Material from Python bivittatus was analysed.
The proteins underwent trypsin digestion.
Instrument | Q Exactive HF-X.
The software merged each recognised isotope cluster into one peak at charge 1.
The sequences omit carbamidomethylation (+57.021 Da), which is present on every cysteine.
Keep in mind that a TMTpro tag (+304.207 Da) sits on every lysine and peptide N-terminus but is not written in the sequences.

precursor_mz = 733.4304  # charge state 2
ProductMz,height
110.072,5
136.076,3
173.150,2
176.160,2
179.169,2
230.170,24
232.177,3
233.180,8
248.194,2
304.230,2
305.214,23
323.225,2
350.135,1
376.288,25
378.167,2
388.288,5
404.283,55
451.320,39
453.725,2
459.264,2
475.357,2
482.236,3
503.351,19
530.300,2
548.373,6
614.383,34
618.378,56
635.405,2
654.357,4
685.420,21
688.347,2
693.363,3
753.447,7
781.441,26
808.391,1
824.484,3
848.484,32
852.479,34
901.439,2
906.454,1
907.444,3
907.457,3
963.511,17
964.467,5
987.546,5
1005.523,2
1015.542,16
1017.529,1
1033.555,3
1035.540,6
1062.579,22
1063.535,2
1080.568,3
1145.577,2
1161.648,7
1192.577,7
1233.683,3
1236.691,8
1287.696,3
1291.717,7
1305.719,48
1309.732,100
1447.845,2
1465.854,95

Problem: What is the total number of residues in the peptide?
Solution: The peptide has 7 residues.

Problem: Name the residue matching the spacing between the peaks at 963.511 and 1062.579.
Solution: That is a gap of 99.068, so it matches valine (V) (residue mass 99.068).

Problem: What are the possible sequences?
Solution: VVDYAYK (confidence 99%)

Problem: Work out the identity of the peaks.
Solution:
m/z 136.076: Y immonium
m/z 305.214: intact tag
m/z 350.135: internal DYA
m/z 376.288: a1
m/z 378.167: internal VDY
m/z 404.283: b1
m/z 451.320: y1
m/z 475.357: a2
m/z 503.351: b2
m/z 614.383: y2
m/z 618.378: b3
m/z 685.420: y3
m/z 753.447: a4
m/z 781.441: b4
m/z 824.484: a5
m/z 848.484: y4
m/z 852.479: b5
m/z 963.511: y5
m/z 987.546: a6
m/z 1015.542: b6
m/z 1062.579: y6
m/z 1465.854: parent